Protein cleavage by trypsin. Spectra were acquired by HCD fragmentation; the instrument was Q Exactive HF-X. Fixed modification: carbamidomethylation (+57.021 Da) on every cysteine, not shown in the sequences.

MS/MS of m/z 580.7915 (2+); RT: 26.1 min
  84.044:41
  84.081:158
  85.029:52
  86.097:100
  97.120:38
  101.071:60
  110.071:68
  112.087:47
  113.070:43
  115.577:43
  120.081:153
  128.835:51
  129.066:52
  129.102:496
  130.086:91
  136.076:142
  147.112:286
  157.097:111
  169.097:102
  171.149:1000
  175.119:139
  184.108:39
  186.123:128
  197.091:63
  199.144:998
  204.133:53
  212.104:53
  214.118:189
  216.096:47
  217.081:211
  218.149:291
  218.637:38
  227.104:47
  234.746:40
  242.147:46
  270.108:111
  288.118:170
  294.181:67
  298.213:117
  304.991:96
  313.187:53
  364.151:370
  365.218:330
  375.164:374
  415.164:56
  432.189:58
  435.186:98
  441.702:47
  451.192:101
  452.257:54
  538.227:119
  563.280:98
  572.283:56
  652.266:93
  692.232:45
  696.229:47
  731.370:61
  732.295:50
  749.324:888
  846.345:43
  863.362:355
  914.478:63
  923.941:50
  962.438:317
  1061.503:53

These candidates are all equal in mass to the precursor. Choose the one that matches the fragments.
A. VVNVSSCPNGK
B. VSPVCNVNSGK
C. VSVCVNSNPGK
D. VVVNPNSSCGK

The peptide is VVVNPNSSCGK (D). The b and y ion matches total 8 for A, 3 for B, 3 for C and 13 for D.

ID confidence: high, 99%
Peak identities: {"immonium K-NH3": 84.081, "y1-H2O": 129.102, "y1-NH3": 130.086, "y1": 147.112, "a2": 171.149, "int NP-CO": 184.108, "y2-H2O": 186.123, "b2": 199.144, "y2": 204.133, "int NP": 212.104, "int VN": 214.118, "b3": 298.213, "int VVN": 313.187, "y7++": 375.164, "y8++": 432.189, "y4": 451.192, "y5": 538.227, "prec-NH3++": 572.283, "y6": 652.266, "y7-NH3": 732.295, "y7": 749.324, "y8-NH3": 846.345, "y8": 863.362, "y9": 962.438, "y10": 1061.503}